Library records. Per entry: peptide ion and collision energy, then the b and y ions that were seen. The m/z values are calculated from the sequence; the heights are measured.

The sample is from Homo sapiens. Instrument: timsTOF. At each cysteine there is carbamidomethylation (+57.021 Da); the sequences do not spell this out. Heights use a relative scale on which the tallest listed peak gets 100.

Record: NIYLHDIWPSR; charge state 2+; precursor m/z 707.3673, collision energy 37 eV
359.204 49.49 y3
391.198 59.62 b3
504.282 73.73 b4
545.283 68.70 y4
641.341 61.62 b5
658.367 21.22 y5
756.367 67.68 b6
773.394 93.95 y6
869.452 100.00 b7
910.453 83.84 y7
1023.537 28.27 y8
1152.584 64.65 b9
1186.600 25.24 y9
1239.616 28.27 b10

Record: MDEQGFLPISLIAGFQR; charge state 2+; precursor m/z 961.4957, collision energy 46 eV
376.117 60.21 b3
504.176 54.64 b4
561.197 22.22 b5
578.305 100.00 y5
691.389 54.64 y6
708.266 53.71 b6
804.473 42.60 y7
821.350 36.11 b7
891.505 9.26 y8
1101.641 93.51 y10
1214.726 73.14 y11
1418.815 39.82 y13

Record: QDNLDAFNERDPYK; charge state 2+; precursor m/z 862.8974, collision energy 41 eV
407.229 83.35 y3
586.247 100.00 b5
678.357 74.61 y5
807.400 57.96 y6
918.395 38.89 b8
921.442 54.79 y7
1068.511 28.56 y8
1139.548 28.56 y9
1254.575 49.19 y10
1318.566 30.96 b11

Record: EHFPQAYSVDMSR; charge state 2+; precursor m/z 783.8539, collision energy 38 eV
414.177 100.00 b3
511.230 32.01 b4
607.287 40.67 y5
694.319 50.68 y6
857.382 31.32 y7
928.419 60.64 y8
1153.531 48.66 y10

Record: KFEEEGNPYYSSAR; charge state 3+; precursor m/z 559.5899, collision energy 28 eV
333.188 50.88 y3
417.685 66.31 b7^2
420.220 33.72 y4
422.203 21.14 y7^2
534.256 6.85 b4
583.283 100.00 y5
720.320 6.85 b6
746.347 54.30 y6
834.363 73.14 b7
843.400 36.01 y7

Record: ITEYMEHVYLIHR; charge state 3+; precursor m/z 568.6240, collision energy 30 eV
312.178 28.20 y2
425.262 41.02 y3
538.346 50.00 y4
599.313 37.18 y9^2
680.845 71.14 y10^2
701.409 42.94 y5
745.366 100.00 y11^2
795.890 60.25 y12^2
800.478 52.59 y6
937.537 30.76 y7
1066.579 42.94 y8
1197.620 26.29 y9
1360.683 35.89 y10

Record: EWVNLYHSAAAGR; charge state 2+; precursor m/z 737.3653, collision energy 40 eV
303.178 17.82 y3
316.129 27.59 b2
374.215 19.49 y4
415.198 28.69 b3
445.252 49.02 y5
529.241 38.16 b4
532.284 100.00 y6
642.325 32.59 b5
669.343 36.50 y7
805.388 18.38 b6
832.406 57.37 y8
942.447 15.60 b7
945.490 54.88 y9
1059.533 33.42 y10
1158.601 29.81 y11
1171.553 8.07 b10

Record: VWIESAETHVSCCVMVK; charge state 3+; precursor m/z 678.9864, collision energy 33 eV
377.222 84.52 y3
399.239 78.37 b3
528.282 80.42 b4
610.783 98.97 y10^2
636.321 52.59 y5
675.304 36.08 y11^2
710.823 78.37 y12^2
754.339 87.65 y13^2
818.860 100.00 y14^2
875.402 39.18 y15^2
916.441 37.11 b8
968.442 55.66 y16^2
982.452 76.27 y8

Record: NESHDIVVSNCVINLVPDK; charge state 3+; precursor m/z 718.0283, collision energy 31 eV
262.140 21.42 y2
359.193 98.39 y3
399.740 73.00 y7^2
458.261 35.72 y4
491.235 40.48 b9^2
529.289 72.22 y9^2
571.345 34.13 y5
586.311 100.00 y10^2
628.272 53.17 b11^2
685.388 35.72 y6
696.295 67.48 b6
734.348 59.52 b13^2
791.370 45.24 b14^2
795.363 43.65 b7
798.472 54.79 y7
847.912 53.17 b15^2
894.432 44.43 b8
897.540 65.09 y8
1095.506 46.02 b10
1258.646 54.79 y11

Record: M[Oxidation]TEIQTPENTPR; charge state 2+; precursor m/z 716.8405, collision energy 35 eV
249.090 9.78 b2
378.133 84.77 b3
491.217 64.11 b4
616.305 22.83 y5
619.276 30.44 b5
713.358 98.93 y6
720.323 55.42 b6
814.405 100.00 y7
942.464 79.35 y8
1055.548 75.00 y9
1184.591 61.96 y10
1285.638 23.91 y11

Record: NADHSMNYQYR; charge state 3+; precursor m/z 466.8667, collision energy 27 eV
338.182 18.35 y2
438.173 22.47 b4
466.241 26.22 y3
467.180 21.73 b8^2
525.205 16.86 b5
549.743 100.00 y8^2
612.741 33.33 b10^2
629.304 29.59 y4
642.775 23.97 y10^2
656.246 25.85 b6
743.347 31.84 y5
770.289 38.21 b7
874.388 61.43 y6
961.420 13.49 y7
1061.411 15.73 b9
1098.479 16.48 y8

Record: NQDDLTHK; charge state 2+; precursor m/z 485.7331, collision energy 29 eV
243.109 62.74 b2
385.219 48.93 y3
473.163 11.70 b4
498.303 91.50 y4
613.330 100.00 y5
728.357 82.96 y6
856.416 36.18 y7

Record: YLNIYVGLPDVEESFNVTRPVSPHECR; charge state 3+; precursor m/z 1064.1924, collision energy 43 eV
277.155 96.39 b2
504.282 63.87 b4
667.345 26.51 b5
766.413 26.51 b6
823.435 77.10 b7
907.934 79.54 y15^2
981.457 100.00 y8
1128.029 55.42 y19^2
1148.599 40.97 b10
1213.082 62.65 y21^2
1344.148 63.87 y23^2